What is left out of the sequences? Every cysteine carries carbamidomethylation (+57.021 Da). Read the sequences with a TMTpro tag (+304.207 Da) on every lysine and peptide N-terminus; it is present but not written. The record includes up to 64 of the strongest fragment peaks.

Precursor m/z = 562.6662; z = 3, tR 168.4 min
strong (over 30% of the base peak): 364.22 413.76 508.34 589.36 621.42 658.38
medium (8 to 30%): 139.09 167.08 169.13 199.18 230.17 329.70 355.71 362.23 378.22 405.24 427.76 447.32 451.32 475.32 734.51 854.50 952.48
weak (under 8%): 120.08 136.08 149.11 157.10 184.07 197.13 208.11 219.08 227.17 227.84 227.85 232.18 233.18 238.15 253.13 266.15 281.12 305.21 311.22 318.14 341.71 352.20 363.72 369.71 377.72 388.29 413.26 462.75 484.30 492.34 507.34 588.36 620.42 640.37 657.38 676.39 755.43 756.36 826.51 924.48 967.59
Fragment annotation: 451.32 -> y1; 508.34 -> y2; 621.42 -> y3; 311.22 -> y3++; 734.51 -> y4; 362.23 -> b1; 475.32 -> b2; 589.36 -> b3; 756.36 -> b4; 952.48 -> b6; 658.38 -> b4-H3PO4; 755.43 -> b5-H3PO4; 854.50 -> b6-H3PO4; 967.59 -> b7-H3PO4; 447.32 -> a2; 924.48 -> a6; 169.13 -> PV-CO internal; 197.13 -> PV internal; 199.18 -> LI-CO internal; 227.17 -> LI internal; 305.21 -> cleaved tag
Proposed peptide: GLNS[+79.9663]PVLIGK, firm, 99%
PTMs: phosphorylation on S4
Calculated mass: 1684.9774 Da
Bonds covered: 8 of 9
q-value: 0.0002
From protein: Beta-alanine-activating enzyme (AASDH, Q4L235)
Location: 721-730
Observed mass: 1684.977 Da
Order taken from the database: P5-V6

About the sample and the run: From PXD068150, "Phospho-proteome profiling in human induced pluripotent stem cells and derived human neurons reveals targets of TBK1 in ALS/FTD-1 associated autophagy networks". This sample is of Homo sapiens origin. The sample: method: TMTpro 18-plex, Orbitrap HCD MS2. The proteins were cleaved with trypsin. Fragmentation: HCD.